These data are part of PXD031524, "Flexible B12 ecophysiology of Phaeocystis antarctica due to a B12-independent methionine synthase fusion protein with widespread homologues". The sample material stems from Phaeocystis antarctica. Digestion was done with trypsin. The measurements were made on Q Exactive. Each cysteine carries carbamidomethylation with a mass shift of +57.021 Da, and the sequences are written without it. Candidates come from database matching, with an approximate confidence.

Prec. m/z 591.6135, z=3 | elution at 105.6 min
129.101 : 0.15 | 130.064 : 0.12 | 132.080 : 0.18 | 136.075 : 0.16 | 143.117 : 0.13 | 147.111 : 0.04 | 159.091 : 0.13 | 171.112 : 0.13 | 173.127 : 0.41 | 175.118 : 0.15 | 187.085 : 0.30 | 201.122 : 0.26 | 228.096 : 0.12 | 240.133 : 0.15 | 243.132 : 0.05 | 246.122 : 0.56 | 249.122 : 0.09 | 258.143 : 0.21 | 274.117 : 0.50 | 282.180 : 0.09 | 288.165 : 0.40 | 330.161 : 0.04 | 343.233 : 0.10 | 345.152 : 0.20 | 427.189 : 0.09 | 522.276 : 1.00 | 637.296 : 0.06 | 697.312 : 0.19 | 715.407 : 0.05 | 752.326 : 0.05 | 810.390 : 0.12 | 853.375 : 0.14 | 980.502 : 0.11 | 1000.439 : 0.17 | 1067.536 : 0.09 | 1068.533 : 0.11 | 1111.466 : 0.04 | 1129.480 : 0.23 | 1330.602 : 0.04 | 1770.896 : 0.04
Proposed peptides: {"SWAVSIEFTDDPHP[+15.9949]R": 0.85, "something else": 0.15}
Molecular formula: C79H113N21O26
Monoisotopic mass: 1771.8166 Da
Intensity explained: 75%
Protein match: Multifunctional fusion protein (rbcS, G9FID9)
Residues: 30-44
Peaks accounted for:
ion	m/z
y2-NH3++	136.075
internal-AV-CO	143.117
Imm-W	159.091
internal-AV	171.112
internal-SI-CO	173.127
y1	175.118
internal-SI	201.122
internal-AVS-H2O	240.133
internal-IE	243.132
a2	246.122
internal-FT	249.122
internal-AVS	258.143
b2	274.117
y2	288.165
internal-SIE	330.161
b3	345.152
y7++	427.189
y4	522.276
y5	637.296
y6	752.326
y7	853.375
y8	1000.439
y9-H2O	1111.466
y9	1129.480
b12-H2O	1330.602